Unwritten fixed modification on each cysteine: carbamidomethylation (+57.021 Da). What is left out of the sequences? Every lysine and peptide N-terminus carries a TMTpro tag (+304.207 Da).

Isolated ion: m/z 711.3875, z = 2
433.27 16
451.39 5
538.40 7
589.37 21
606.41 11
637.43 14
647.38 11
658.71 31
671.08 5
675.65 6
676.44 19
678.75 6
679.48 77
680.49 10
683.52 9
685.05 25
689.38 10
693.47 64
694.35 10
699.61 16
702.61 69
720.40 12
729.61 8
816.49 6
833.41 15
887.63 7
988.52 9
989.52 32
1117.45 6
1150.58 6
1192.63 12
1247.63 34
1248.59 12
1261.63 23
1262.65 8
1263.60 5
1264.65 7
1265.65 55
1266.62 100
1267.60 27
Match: QGVINATSGDR
Match confidence: confident
Calculated monoisotopic mass: 1420.7595 Da; Error: +0.7 ppm; Matched intensity: 30%; Backbone bonds with an ion: 7 of 10; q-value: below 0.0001; Protein match: Forsythia cell detaching factor protein (KY5_6874c, A0A291QJY9); Neutral mass: 1420.760 Da; Order taken from the database: G2-V3, S8-D10
Peak identities:
433.27 16 b(1)
451.39 5 ?
538.40 7 ?
589.37 21 b(3)
606.41 11 y(6)
637.43 14 ?
647.38 11 ?
658.71 31 ?
671.08 5 ?
675.65 6 ?
676.44 19 ?
678.75 6 ?
679.48 77 ?
680.49 10 ?
683.52 9 ?
685.05 25 ?
689.38 10 ?
693.47 64 ?
694.35 10 ?
699.61 16 ?
702.61 69 parent-H2O^2+
720.40 12 y(7)
729.61 8 ?
816.49 6 b(5)
833.41 15 y(8)
887.63 7 b(6)
988.52 9 b(7)
989.52 32 y(10)
1117.45 6 ?
1150.58 6 ?
1192.63 12 ?
1247.63 34 b(10)
1248.59 12 b(10) isotope
1261.63 23 ?
1262.65 8 ?
1263.60 5 ?
1264.65 7 ?
1265.65 55 ?
1266.62 100 ?
1267.60 27 ?

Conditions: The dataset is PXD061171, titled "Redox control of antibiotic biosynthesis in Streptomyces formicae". The origin of the sample is Streptomyces formicae. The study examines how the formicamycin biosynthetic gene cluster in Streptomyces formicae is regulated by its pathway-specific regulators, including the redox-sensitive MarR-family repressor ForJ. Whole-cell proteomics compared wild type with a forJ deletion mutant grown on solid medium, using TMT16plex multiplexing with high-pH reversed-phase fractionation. Sample details: material: whole-cell biomass; medium: SFM agar; time: 5 days growth. Enzyme used for proteolysis: trypsin. Measured on Orbitrap Eclipse (CID). Fragment tolerance: 0.5 m/z.